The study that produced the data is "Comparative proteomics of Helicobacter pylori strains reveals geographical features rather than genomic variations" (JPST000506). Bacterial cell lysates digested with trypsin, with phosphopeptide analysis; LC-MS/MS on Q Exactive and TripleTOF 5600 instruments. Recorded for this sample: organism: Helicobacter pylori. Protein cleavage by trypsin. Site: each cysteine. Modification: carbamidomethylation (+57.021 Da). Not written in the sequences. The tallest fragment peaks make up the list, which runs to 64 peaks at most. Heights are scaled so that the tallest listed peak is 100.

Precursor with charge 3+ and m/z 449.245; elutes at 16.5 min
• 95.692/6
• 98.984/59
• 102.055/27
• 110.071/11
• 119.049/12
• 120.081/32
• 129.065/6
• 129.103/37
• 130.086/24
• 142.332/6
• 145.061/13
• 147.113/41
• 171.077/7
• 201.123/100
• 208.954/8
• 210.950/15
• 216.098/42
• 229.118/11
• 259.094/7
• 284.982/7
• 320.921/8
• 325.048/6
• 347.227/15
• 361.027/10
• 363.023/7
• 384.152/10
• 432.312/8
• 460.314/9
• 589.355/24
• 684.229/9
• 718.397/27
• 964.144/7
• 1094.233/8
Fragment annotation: E immonium = 102.06, int(GA) = 129.07, y1-H2O = 129.10, y1-NH3 = 130.09, int(SG) = 145.06, y1 = 147.11, a2 = 201.12, int(SGA) = 216.10, b2 = 229.12, int(EE) = 259.09, y3 = 347.23, y4 = 460.31, y5 = 589.36, y6 = 718.40
Suggested sequence: DISGAALEELSLK
Posterior probability: 99%
Modifications: none | Molecular formula: C58H100N14O22 | Monoisotopic mass: 1344.7137 Da | Bond coverage: 6 of 12 | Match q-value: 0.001 | Precursor neutral mass: 1344.713 Da | Stretches of unproven order: D1-I2, S3-L7, S11-L12